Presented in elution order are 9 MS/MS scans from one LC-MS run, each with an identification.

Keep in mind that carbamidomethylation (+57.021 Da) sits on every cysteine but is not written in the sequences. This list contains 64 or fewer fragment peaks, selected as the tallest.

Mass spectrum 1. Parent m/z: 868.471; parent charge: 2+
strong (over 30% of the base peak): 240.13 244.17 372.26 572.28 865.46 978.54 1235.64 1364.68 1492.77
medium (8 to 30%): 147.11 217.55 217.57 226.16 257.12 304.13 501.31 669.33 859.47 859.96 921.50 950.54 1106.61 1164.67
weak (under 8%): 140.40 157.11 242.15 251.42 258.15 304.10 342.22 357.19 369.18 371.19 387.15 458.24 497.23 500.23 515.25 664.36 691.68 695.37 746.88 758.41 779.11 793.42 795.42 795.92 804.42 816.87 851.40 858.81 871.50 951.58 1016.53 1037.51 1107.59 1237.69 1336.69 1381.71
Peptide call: REATNPPVIQEEKPK [very strong, 99%]
Molecular formula: C75H126N22O25
Explained intensity: 77%
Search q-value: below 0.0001
Residues whose order the peaks leave open: R1-A3, P7-V8
Assigned peaks: y1+ = 147.11, y2-H2O+ = 226.16, internal-EK-H2O = 240.13, internal-IQ = 242.15, y2+ = 244.17, internal-EK = 258.15, b3+ = 357.19, internal-IQE = 371.19, y3+ = 372.26, internal-QEE = 387.15, b4+ = 458.24, y4+ = 501.31, b5+ = 572.28, internal-PPVIQE = 664.36, b6+ = 669.33, b13++ = 746.88, y6+ = 758.41, b14++ = 795.42, b14++ isotope = 795.92, prec-H2O++ = 859.47, prec-NH3++ = 859.96, b8+ = 865.46, y7+ = 871.50, a9+ = 950.54, b9+ = 978.54, b10+ = 1106.61, y10+ = 1164.67, b11+ = 1235.64, a12+ = 1336.69, b12+ = 1364.68, b13+ = 1492.77

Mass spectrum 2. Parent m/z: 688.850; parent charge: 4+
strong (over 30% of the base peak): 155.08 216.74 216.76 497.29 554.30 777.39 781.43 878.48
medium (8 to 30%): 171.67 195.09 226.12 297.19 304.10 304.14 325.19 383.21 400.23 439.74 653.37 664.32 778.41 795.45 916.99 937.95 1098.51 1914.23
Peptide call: GHNGLQGLPGLAGHHGDQGAPGAVGPAGPR [strong, 90%]
Molecular formula: C117H182N42O36
Explained intensity: 65%
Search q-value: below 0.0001
Residues whose order the peaks leave open: G1-H2, N3-G7, P9-A20, G22-A23, A27-R30
Assigned peaks: internal-PG = 155.08, b2+ = 195.09, internal-GAP = 226.12, internal-GLPG = 325.19, y4-NH3+ = 383.21, y4+ = 400.23, y10++ = 439.74, y5+ = 497.29, y6+ = 554.30, y7+ = 653.37, b7+ = 664.32, b8+ = 777.39, y9+ = 781.43, y10+ = 878.48, b20++ = 937.95

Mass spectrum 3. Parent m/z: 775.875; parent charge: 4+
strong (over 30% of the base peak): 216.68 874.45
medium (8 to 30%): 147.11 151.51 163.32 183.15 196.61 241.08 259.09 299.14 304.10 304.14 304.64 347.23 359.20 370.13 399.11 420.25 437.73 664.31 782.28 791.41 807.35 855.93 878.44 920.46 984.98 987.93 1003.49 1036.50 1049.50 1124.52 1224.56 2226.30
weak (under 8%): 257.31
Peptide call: RLLQIIDREGEEEEEEEEPLDESSVK [strong, 90%]
Molecular formula: C129H210N34O54
Explained intensity: 38%
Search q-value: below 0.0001
Residues whose order the peaks leave open: R1-E13, P19-L20, D21-E22, S23-V25
Assigned peaks: y1+ = 147.11, y4+ = 420.25, y8++ = 437.73, y6+ = 664.31, b13++ = 791.41, b14++ = 855.93, y8+ = 874.45, b15++ = 920.46, b16++ = 984.98, y9+ = 1003.49, b17++ = 1049.50

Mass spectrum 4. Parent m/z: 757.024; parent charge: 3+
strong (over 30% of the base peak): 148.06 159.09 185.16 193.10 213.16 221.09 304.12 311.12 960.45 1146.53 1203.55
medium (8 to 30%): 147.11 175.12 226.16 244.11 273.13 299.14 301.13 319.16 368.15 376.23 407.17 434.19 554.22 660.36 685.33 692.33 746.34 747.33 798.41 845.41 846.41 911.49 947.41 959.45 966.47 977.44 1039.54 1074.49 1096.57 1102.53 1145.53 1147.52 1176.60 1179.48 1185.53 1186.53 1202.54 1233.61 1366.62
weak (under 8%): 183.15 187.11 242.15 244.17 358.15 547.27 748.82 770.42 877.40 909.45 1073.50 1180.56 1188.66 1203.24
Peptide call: IVYYYHDADGQFHLIDGDK [strong, 90%]
Molecular formula: C105H145N25O32
Explained intensity: 12%
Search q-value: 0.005
Residues whose order the peaks leave open: I1-V2, Y4-H13, G17-D18
Assigned peaks: y1+ = 147.11, a2+ = 185.16, b2+ = 213.16, y3+ = 319.16, b3+ = 376.23, y4+ = 434.19, y5+ = 547.27, y6+ = 660.36

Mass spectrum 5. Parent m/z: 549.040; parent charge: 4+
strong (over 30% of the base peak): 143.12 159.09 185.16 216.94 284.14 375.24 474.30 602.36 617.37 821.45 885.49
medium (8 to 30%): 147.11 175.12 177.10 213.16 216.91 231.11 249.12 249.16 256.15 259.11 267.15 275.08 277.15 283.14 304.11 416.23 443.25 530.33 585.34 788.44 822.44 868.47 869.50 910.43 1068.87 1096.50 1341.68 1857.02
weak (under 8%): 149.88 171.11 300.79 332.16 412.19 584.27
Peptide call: IVGGCVSKPHSWPWQVSLR [strong, 90%]
Molecular formula: C100H153N29O25S
Explained intensity: 53%
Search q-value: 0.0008
Residues whose order the peaks leave open: I1-V2, G3-W12, S17-L18
Assigned peaks: imm W = 159.09, y1+ = 175.12, a2+ = 185.16, b2+ = 213.16, internal-WP-CO = 256.15, internal-GGC = 275.08, internal-WP = 284.14, y3+ = 375.24, y7++ = 443.25, y4+ = 474.30, y5-NH3+ = 585.34, y5+ = 602.36, y6+ = 788.44, y7-NH3+ = 868.47, y7+ = 885.49

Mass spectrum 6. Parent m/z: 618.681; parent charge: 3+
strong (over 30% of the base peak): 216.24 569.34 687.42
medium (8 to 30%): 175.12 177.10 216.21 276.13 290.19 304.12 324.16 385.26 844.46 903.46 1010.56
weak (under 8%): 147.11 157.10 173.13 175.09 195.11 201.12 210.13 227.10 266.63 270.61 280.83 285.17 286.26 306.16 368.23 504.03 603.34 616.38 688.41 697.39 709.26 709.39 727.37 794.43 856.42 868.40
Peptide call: KLFIGGAPPEFQPSPLR [strong, 90%]
Molecular formula: C88H136N22O22
Explained intensity: 52%
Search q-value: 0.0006
Residues whose order the peaks leave open: K1-G6, P8-E10, P13-S14, P15-L16
Assigned peaks: y1+ = 175.12, internal-PP = 195.11, internal-PE = 227.10, internal-FQ = 276.13, y5++ = 285.17, internal-PPE = 324.16, y3-NH3+ = 368.23, y3+ = 385.26, y5+ = 569.34, b6+ = 616.38, b7+ = 687.42, y6+ = 697.39, y7+ = 844.46, b10+ = 1010.56

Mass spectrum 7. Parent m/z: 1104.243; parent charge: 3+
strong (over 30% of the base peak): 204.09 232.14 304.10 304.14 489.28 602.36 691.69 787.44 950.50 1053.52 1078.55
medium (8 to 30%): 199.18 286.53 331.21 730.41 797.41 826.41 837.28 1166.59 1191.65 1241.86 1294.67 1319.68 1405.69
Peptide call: ITPTQQQQQIQLDAQAAQQLQYGGALGTVGR [strong, 90%]
Molecular formula: C141H232N44O48
Explained intensity: 64%
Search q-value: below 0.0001
Residues whose order the peaks leave open: I1-Q7, I10-Q11, L12-Q18, G24-A25, G27-T28, G30-R31
Assigned peaks: y2+ = 232.14, y3+ = 331.21, y5+ = 489.28, y6+ = 602.36, y8+ = 730.41, y9+ = 787.44, b7+ = 797.41, y10+ = 950.50, b9+ = 1053.52, y11+ = 1078.55, y12+ = 1191.65, b11+ = 1294.67, y13+ = 1319.68

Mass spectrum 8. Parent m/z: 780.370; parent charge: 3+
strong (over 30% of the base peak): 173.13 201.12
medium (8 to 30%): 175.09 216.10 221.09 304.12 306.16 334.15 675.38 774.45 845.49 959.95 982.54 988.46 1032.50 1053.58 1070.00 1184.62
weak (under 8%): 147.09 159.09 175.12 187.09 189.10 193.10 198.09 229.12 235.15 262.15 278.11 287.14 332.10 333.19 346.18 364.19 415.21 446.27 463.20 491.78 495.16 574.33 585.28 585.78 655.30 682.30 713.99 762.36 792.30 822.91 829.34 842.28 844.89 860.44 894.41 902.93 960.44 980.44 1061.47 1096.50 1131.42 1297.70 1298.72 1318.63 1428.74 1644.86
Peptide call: TVYGGGCSEMLMAHAVTQLASR [very strong, 99%]
Molecular formula: C97H159N29O32S3
Explained intensity: 70%
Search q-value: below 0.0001
Residues whose order the peaks leave open: T1-V2, S8-E9
Assigned peaks: a2+ = 173.13, y1+ = 175.12, internal-YG-CO = 193.10, b2+ = 201.12, internal-YG = 221.09, y2+ = 262.15, internal-YGG = 278.11, internal-GGGC = 332.10, y3+ = 333.19, b3-H2O+ = 346.18, b3+ = 364.19, y4+ = 446.27, y9++ = 491.78, y5+ = 574.33, y6+ = 675.38, y7+ = 774.45, y15++ = 822.91, y8+ = 845.49, y16-NH3++ = 894.41, y16++ = 902.93, y18++ = 959.95, y9+ = 982.54, y19++ = 988.46, y10+ = 1053.58, y20-NH3++ = 1061.47, y20++ = 1070.00, y11+ = 1184.62, y12+ = 1297.70, y13+ = 1428.74

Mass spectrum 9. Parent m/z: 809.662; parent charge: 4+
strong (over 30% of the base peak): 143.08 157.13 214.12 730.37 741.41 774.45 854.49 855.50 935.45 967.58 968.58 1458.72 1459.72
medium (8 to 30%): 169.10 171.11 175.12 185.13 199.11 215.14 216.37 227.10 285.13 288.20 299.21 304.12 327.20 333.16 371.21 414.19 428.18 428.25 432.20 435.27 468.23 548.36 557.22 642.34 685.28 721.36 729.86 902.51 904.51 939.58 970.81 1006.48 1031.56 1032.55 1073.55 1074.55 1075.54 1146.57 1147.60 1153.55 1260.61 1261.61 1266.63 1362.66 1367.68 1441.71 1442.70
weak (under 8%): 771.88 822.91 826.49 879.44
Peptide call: AAAITSDILETLGRDGHFTLFAPTNEAFEK [strong, 90%]
Molecular formula: C145H223N37O47
Explained intensity: 20%
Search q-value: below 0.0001
Residues whose order the peaks leave open: S6-T11, L12-F18, P23-K30
Assigned peaks: b2+ = 143.08, b3+ = 214.12, a4+ = 299.21, b4+ = 327.20, b5+ = 428.25, y8++ = 468.23, y8+ = 935.45, y9+ = 1006.48, y19++ = 1075.54, y10+ = 1153.55, y11+ = 1266.63, y12+ = 1367.68
Further peaks fit a co-eluting peptide: HFFPIVIIPTNDEQPEIFIR, charge 3, m/z 809.10; its peaks: y1+ = 175.12, b2+ = 285.13, y2+ = 288.20, b3+ = 432.20, y3+ = 435.27, y4+ = 548.36, b5+ = 642.34, b6+ = 741.41, y6+ = 774.45, b7+ = 854.49, y7+ = 902.51, b8+ = 967.58, y8+ = 1031.56, y9+ = 1146.57, y12+ = 1458.72

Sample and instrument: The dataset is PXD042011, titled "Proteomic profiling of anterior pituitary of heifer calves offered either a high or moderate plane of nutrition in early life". The sample comes from Bos taurus. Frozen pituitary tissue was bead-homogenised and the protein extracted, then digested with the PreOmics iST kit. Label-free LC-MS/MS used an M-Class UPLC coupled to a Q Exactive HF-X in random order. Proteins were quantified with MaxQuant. Sample details: material: anterior pituitary; time: 21 weeks of age. Protease used: trypsin. Fragmentation technique: HCD.